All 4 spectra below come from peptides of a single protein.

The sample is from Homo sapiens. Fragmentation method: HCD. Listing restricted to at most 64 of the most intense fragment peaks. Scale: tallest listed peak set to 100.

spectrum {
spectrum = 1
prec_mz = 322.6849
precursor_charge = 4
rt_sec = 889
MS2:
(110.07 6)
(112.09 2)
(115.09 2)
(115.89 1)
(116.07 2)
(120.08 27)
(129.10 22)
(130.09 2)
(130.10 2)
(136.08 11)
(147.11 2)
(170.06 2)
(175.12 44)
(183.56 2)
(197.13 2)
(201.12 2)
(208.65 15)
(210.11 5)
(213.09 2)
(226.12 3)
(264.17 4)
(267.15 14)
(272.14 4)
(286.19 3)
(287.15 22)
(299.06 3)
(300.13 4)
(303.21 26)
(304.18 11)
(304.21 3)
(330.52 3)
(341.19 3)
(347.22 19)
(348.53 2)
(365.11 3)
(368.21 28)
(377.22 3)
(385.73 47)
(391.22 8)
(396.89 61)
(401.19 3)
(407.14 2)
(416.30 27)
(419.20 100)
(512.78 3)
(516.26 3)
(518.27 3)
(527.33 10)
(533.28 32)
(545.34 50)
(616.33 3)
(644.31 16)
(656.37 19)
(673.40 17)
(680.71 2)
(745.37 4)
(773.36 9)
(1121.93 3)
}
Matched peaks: 175.12 -> y1+; 303.21 -> y2+; 416.30 -> y3+; 208.65 -> y3++; 545.34 -> y4+; 673.40 -> y5+; 385.73 -> y6++; 396.89 -> y9+++; 518.27 -> b4+; 286.19 -> y2-NH3+; 527.33 -> y4-H2O+; 264.17 -> y4-H2O++; 656.37 -> y5-NH3+; 377.22 -> y6-NH3++; 512.78 -> y8-NH3++; 213.09 -> int. DP; 226.12 -> int. PQ; 272.14 -> int. RD; 304.18 -> int. FR; 419.20 -> int. FRD; 516.26 -> int. FRDP; 112.09 -> immonium R-NH3; 120.08 -> immonium F
Top candidate: VFRDPQEIKR
Est. probability: 0.99

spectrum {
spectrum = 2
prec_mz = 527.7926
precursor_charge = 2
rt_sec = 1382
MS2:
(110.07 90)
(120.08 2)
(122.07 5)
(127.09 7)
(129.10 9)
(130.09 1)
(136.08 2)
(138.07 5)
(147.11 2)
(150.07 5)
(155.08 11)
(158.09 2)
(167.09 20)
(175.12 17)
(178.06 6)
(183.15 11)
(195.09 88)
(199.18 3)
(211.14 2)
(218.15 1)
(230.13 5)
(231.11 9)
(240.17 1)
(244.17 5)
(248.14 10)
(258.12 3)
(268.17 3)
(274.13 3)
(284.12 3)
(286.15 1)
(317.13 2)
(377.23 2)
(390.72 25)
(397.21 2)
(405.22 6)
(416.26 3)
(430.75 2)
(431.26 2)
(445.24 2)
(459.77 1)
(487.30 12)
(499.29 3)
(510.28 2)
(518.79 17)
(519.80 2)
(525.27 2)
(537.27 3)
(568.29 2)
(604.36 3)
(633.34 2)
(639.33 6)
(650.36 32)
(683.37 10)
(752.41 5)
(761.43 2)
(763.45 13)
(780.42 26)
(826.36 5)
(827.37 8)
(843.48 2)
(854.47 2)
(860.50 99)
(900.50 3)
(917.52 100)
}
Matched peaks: 175.12 -> y1+; 416.26 -> y3+; 487.30 -> y4+; 650.36 -> y5+; 763.45 -> y6+; 860.50 -> y7+; 430.75 -> y7++; 917.52 -> y8+; 195.09 -> b2+; 405.22 -> b4+; 568.29 -> b5+; 639.33 -> b6+; 752.41 -> b7+; 158.09 -> y1-NH3+; 286.15 -> y2-NH3+; 633.34 -> y5-NH3+; 843.48 -> y7-NH3+; 900.50 -> y8-NH3+; 274.13 -> b3-H2O+; 167.09 -> a2+; 377.23 -> a4+; 518.79 -> prec-H2O++; 127.09 -> int. GP-CO; 155.08 -> int. GP; 183.15 -> int. PI-CO; 211.14 -> int. PI; 268.17 -> int. GPI; 110.07 -> immonium H; 136.08 -> immonium Y
Top candidate: HGPIYALQR
Est. probability: 0.99

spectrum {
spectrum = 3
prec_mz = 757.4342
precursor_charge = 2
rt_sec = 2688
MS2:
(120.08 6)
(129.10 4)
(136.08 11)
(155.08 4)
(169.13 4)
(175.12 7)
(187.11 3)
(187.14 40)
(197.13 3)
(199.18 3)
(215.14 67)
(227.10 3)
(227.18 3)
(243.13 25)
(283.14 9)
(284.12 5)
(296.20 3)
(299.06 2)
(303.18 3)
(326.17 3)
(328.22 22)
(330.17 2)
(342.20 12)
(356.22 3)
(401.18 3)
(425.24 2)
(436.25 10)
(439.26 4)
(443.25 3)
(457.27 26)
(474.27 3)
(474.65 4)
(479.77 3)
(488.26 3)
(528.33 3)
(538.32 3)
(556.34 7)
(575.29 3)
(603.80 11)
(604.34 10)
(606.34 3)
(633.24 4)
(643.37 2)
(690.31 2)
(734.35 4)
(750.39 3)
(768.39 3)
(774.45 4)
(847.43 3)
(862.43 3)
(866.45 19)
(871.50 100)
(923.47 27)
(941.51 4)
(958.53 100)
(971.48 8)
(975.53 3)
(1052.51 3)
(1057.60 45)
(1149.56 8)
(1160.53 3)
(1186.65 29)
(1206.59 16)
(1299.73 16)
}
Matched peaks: 175.12 -> y1+; 303.18 -> y2+; 604.34 -> y5+; 774.45 -> y7+; 871.50 -> y8+; 436.25 -> y8++; 958.53 -> y9+; 479.77 -> y9++; 1057.60 -> y10+; 1186.65 -> y11+; 1299.73 -> y12+; 215.14 -> b2+; 328.22 -> b3+; 457.27 -> b4+; 556.34 -> b5+; 643.37 -> b6+; 941.51 -> y9-NH3+; 197.13 -> b2-H2O+; 439.26 -> b4-H2O+; 538.32 -> b5-H2O+; 187.14 -> a2+; 155.08 -> int. PG; 187.11 -> int. VS; 199.18 -> int. LL-CO; 227.18 -> int. LL; 243.13 -> int. LE; 342.20 -> int. LEV; 356.22 -> int. LLE
Top candidate: TLLEVSPGLSTLQR
Est. probability: 0.99

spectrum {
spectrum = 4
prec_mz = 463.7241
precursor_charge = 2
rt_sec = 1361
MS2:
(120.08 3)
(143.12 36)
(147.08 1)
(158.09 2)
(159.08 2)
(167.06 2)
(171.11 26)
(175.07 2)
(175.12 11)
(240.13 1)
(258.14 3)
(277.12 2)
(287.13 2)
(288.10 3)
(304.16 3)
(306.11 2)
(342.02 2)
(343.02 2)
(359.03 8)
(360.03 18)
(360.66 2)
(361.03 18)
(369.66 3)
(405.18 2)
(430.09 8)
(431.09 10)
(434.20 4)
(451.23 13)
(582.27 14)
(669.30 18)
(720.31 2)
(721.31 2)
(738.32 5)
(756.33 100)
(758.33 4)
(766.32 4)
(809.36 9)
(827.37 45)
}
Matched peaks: 175.12 -> y1+; 304.16 -> y2+; 451.23 -> y3+; 582.27 -> y4+; 669.30 -> y5+; 756.33 -> y6+; 827.37 -> y7+; 171.11 -> b2+; 258.14 -> b3+; 158.09 -> y1-NH3+; 287.13 -> y2-NH3+; 434.20 -> y3-NH3+; 738.32 -> y6-H2O+; 369.66 -> y6-H2O++; 809.36 -> y7-H2O+; 405.18 -> y7-H2O++; 240.13 -> b3-H2O+; 143.12 -> a2+; 147.08 -> int. SS-CO; 159.08 -> int. AS; 175.07 -> int. SS; 277.12 -> int. FE; 288.10 -> int. SSM-H2O; 306.11 -> int. SSM; 120.08 -> immonium F
Top candidate: VASSMFER
Est. probability: 0.99

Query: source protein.
Dynein axonemal intermediate chain 2 (DNAI2, Q9GZS0).

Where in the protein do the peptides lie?
VFRDPQEIKR (154-163), HGPIYALQR (364-372), TLLEVSPGLSTLQR (477-490), VASSMFER (495-502).

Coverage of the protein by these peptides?
They account for 41 of the protein's 605 residues (7%).